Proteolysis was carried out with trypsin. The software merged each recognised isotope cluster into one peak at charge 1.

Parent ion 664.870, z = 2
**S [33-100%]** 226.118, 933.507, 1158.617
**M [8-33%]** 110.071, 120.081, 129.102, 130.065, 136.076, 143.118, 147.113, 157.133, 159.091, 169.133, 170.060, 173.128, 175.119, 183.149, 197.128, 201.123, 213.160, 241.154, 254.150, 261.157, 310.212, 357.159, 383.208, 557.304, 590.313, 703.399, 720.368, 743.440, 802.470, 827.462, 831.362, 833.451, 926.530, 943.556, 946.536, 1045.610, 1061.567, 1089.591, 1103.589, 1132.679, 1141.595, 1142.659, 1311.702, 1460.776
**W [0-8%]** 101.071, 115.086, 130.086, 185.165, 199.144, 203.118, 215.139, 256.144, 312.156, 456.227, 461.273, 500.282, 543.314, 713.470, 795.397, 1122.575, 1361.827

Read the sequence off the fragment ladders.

The precursor ion (m/z 664.870, charge 2+) has a neutral mass of 1327.725 Da.

Beginning at water plus a proton (19.018), read the y ions from the C-terminus:
y1 147.113: +128.095 = K
y 500.282: +353.169 = residues not identified by this step
y 557.304: +57.022 = G
y 720.368: +163.064 = Y
y 833.451: +113.083 = L/I
y 946.536: +113.085 = L/I
y 1045.610: +99.074 = V
y 1142.659: +97.049 = P
MH+ minus the last y ion: 186.07 = W

These singly charged ions give only part of the sequence: WPVLLYG[353.169 Da]K. Leu and Ile weigh the same, so both are written L.

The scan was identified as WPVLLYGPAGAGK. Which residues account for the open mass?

- PAGAG: calculated 353.170, observed 353.169
The peptide's calculated mass is 1327.729 Da.

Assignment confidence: firm
Fragment assignments:
129.10  y1-18
130.09  y1-17
136.08  Y immonium
147.11  y1
159.09  W immonium
226.12  int GPA
256.14  a2
310.21  int PVL
383.21  b3
500.28  y6
557.30  y7
720.37  y8
833.45  y9
946.54  y10
1045.61  y11
1142.66  y12